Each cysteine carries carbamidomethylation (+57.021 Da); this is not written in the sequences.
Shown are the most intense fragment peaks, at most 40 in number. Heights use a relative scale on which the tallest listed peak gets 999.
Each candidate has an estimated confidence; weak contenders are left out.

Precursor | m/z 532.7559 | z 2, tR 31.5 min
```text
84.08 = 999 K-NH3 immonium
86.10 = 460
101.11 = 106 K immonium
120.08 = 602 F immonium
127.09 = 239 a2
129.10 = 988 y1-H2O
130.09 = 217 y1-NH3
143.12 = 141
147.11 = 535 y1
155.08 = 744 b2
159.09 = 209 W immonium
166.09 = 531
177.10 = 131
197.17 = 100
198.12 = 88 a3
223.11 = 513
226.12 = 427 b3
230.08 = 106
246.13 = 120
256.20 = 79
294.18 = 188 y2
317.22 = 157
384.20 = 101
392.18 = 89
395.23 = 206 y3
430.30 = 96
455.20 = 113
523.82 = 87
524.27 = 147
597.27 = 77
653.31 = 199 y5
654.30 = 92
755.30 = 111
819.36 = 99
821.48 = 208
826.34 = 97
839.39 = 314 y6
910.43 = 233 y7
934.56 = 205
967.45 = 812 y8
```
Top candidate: PGAWEETFK
Probability: 0.99
Modified residues: none | Formula: C50H69N11O15 | Theoretical neutral mass: 1063.4975 Da | Precursor error: -0.2 ppm | Intensity explained: 65% | Bonds covered: 7 of 8 | Source protein: Neutral alpha-glucosidase AB (GANAB, Q14697) | Organism: Homo sapiens | Observed mass: 1063.497 Da

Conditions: The biological material was derived from Homo sapiens. Sample conditions: run type: fraction series; strain: Hep3B; material: cells; health: hepatocellular carcinoma; method: Q Exactive, data-dependent LC-MS/MS; fraction: fraction 18. The technique used to fragment the peptides was HCD.